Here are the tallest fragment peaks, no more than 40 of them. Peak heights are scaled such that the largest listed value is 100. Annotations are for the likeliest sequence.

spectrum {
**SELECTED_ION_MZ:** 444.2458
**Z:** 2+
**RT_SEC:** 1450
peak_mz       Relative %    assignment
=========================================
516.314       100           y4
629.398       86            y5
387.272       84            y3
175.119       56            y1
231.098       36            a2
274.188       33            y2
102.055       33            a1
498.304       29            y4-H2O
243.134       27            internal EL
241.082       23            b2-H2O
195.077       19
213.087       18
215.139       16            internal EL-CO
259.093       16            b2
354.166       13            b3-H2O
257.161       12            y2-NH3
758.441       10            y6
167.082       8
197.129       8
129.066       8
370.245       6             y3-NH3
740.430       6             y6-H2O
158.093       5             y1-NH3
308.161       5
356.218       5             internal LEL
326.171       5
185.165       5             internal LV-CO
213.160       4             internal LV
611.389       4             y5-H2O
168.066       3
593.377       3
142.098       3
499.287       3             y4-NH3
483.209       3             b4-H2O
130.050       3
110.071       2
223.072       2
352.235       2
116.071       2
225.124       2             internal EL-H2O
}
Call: EELELVR
Chance of being right: 0.99
Modified residues: none
Theoretical neutral mass: 886.4760 Da
Matched intensity: 87%
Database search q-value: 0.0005
Order not fixed by the main ion series: none

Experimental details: Cleavage enzyme: trypsin. The peptide ions were fragmented by HCD.